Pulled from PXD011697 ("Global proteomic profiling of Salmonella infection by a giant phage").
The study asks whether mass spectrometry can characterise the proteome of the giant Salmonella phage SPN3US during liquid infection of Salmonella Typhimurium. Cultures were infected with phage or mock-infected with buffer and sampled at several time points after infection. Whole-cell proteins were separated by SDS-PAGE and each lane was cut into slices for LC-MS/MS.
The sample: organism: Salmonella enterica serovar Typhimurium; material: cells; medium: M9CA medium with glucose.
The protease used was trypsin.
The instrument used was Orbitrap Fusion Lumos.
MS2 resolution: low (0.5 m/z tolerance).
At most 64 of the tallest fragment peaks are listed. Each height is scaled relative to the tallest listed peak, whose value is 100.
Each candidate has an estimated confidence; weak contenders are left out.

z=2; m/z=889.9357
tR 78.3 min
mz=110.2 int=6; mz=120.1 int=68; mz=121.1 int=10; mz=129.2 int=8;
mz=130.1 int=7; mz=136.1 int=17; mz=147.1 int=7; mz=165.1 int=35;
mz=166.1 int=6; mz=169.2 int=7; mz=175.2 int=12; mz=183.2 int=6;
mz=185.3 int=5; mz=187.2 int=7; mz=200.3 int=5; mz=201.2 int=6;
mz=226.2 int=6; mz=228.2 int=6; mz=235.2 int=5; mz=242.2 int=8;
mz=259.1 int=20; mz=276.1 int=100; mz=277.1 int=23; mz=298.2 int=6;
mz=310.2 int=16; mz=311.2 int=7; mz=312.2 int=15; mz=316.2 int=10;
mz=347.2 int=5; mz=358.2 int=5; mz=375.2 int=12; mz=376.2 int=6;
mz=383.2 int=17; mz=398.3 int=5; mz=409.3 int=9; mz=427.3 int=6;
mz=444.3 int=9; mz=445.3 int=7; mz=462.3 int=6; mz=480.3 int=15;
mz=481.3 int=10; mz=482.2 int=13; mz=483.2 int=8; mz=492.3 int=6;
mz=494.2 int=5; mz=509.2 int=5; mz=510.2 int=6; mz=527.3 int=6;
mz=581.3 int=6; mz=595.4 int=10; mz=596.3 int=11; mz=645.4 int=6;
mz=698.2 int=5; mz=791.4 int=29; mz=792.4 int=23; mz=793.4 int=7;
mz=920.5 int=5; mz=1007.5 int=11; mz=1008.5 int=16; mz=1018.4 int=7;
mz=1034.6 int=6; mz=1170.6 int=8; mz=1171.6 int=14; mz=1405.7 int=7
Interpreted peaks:
147.1  y1 +K
310.2  y2 +Y
409.3  y3 +V
480.3  y4 +A
595.4  y5 +D
791.4  y7 +PV
920.5  y8 +E
1007.5  y9 +S
1170.6  y10 +Y
276.1  b2 +FQ
375.2  b3 +V
129.2  y1-H2O
259.1  b2-NH3
358.2  b3-NH3
444.3  b4-H2O
347.2  a3
581.3  a5
136.1  imm Y
Candidate: FQVSFYSEPVDAVYK
ID confidence: very strong
Close rivals: -
Molecular formula: C85H119N17O25; Explained intensity: 38%; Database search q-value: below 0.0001